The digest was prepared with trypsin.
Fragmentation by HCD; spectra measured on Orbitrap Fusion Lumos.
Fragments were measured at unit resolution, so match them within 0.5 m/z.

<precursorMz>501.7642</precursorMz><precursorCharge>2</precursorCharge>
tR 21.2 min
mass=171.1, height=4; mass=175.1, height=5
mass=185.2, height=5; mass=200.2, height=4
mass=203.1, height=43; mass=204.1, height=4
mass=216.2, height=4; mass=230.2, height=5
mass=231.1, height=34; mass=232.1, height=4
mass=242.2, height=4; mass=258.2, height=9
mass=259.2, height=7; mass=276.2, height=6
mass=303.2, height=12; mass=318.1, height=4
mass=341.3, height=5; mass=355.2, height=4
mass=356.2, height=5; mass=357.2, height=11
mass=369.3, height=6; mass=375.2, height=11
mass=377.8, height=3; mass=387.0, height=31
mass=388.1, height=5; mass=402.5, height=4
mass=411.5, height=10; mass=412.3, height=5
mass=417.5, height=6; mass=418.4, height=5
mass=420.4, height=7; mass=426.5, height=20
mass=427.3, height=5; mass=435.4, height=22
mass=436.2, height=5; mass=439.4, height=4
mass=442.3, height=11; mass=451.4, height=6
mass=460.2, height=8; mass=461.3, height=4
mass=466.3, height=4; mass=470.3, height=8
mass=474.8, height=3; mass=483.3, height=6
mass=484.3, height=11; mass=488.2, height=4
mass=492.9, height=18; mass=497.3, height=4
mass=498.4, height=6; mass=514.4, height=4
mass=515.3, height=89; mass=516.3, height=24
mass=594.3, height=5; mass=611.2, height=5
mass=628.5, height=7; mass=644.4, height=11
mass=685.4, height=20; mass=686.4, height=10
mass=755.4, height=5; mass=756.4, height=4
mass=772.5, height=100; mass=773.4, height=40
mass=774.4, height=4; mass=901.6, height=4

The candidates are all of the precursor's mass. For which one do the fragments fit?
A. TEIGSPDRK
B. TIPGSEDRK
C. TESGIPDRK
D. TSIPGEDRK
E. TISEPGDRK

Option C.

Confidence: firm
Assigned peaks: 303.2 y2+, 515.3 y4+, 258.2 y4++, 628.5 y5+, 685.4 y6+, 772.5 y7+, 387.0 y7++, 901.6 y8+, 231.1 b2+, 318.1 b3+, 375.2 b4+, 488.2 b5+, 497.3 y4-H2O+, 498.4 y4-NH3+, 755.4 y7-NH3+, 442.3 y8-H2O++, 357.2 b4-H2O+, 470.3 b5-H2O+, 203.1 a2+, 460.2 a5+, 492.9 precursor-H2O++, 516.3 y4+ 13C, 686.4 y6+ 13C, 773.4 y7+ 13C